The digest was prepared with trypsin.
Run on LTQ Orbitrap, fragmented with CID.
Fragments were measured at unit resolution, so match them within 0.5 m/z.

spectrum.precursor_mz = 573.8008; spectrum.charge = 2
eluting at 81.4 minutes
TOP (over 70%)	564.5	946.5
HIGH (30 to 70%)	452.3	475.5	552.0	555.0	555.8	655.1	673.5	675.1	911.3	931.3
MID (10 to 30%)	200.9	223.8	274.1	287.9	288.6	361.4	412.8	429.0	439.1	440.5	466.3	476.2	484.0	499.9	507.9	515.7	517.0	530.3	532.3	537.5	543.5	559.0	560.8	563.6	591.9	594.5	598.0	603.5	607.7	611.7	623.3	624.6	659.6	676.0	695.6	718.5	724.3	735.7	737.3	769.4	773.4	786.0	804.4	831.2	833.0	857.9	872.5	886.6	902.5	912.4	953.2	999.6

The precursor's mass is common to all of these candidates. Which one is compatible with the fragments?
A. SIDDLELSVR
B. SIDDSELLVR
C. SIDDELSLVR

Answer: A, SIDDLELSVR.

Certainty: fairly confident, 95%
Explained peaks:
m/z 274.1: y2
m/z 530.3: y9 2+
m/z 564.5: precursor-H2O 2+
m/z 603.5: y5
m/z 673.5: b6
m/z 946.5: y8